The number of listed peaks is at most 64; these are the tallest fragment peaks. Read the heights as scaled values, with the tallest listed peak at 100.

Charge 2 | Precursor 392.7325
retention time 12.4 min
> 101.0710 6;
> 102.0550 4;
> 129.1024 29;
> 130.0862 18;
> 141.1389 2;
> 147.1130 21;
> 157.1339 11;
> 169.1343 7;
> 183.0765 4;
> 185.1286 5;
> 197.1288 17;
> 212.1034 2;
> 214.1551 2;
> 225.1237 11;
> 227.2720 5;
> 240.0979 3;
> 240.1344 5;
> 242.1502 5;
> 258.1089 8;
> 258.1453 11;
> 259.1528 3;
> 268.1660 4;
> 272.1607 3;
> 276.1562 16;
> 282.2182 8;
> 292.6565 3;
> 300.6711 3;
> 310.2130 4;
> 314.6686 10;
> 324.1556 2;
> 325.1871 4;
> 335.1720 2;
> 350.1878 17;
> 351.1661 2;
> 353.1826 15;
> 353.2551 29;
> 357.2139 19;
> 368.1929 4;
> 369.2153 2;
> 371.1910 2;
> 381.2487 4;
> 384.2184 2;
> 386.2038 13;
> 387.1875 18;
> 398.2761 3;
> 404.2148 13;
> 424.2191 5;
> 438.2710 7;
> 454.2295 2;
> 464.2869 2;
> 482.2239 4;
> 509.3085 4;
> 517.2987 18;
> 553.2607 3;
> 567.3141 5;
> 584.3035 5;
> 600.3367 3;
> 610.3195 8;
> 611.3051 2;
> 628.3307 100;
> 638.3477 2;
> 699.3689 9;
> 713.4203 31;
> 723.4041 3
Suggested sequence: ALT(-18.01)LQEK
P(correct): 90%
Modified residues: dehydration on T3
Calculated mass: 783.4491 Da
Precursor error: +1.8 ppm
Residues the ladder does not order: none
Peak assignments:
y6: 713.4203
a4: 353.2551
y1-H2O: 129.1024
y1: 147.1130
y6++: 357.2139
y1-NH3: 130.0862
y4: 517.2987
y3-NH3: 387.1875
y2: 276.1562
internal LQE-H2O: 353.1826
y3-H2O: 386.2038
y3: 404.2148
a2: 157.1339
y2-H2O: 258.1453
internal LT(-18.01)LQ: 438.2710
immonium Q: 101.0710
b2: 185.1286
immonium E: 102.0550
b4: 381.2487
b5: 509.3085
b3: 268.1660
internal T(-18.01)LQ: 325.1871
internal LT(-18.01)L: 310.2130
y5: 600.3367
y5++: 300.6711
y4++: 259.1528
internal LQE: 371.1910
prec-NH3++: 384.2184
b6: 638.3477
internal T(-18.01)LQE: 454.2295

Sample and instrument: The digestion used trypsin. Method used for fragmentation: HCD.